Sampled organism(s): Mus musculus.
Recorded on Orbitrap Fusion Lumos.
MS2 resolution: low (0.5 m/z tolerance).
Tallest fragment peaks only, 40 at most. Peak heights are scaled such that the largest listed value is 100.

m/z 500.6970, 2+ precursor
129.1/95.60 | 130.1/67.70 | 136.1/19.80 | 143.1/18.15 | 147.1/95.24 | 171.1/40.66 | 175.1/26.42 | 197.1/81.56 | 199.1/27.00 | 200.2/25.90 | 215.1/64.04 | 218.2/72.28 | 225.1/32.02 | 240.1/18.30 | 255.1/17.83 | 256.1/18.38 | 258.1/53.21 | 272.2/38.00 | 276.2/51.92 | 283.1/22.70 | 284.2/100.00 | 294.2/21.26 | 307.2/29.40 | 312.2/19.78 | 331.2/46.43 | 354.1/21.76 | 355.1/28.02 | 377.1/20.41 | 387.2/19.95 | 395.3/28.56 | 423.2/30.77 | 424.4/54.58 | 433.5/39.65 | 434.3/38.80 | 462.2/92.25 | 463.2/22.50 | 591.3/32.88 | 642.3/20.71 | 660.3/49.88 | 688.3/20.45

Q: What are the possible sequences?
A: ELS[Phospho]EGEEK
P(correct): 99%

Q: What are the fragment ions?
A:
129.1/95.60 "y1-H2O" | 130.1/67.70 "?" | 136.1/19.80 "?" | 143.1/18.15 "?" | 147.1/95.24 "y1" | 171.1/40.66 "?" | 175.1/26.42 "?" | 197.1/81.56 "?" | 199.1/27.00 "?" | 200.2/25.90 "?" | 215.1/64.04 "a2" | 218.2/72.28 "?" | 225.1/32.02 "b2-H2O" | 240.1/18.30 "?" | 255.1/17.83 "?" | 256.1/18.38 "?" | 258.1/53.21 "?" | 272.2/38.00 "?" | 276.2/51.92 "y2" | 283.1/22.70 "?" | 284.2/100.00 "?" | 294.2/21.26 "?" | 307.2/29.40 "?" | 312.2/19.78 "b3-H3PO4" | 331.2/46.43 "?" | 354.1/21.76 "?" | 355.1/28.02 "?" | 377.1/20.41 "?" | 387.2/19.95 "y3-H2O or y7-H3PO4^2" | 395.3/28.56 "?" | 423.2/30.77 "?" | 424.4/54.58 "?" | 433.5/39.65 "?" | 434.3/38.80 "?" | 462.2/92.25 "y4" | 463.2/22.50 "y4 13C" | 591.3/32.88 "y5" | 642.3/20.71 "?" | 660.3/49.88 "y6-H3PO4" | 688.3/20.45 "?"

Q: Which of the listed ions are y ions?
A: y1, y2, y4 and y5.

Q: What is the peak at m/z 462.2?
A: The signal at m/z 462.2 is annotated y4: the last 4 residues (GEEK), charge 1+.

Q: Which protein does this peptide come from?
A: Sodium channel protein type 8 subunit alpha (Scn8a, Q9WTU3), residues 502 to 509.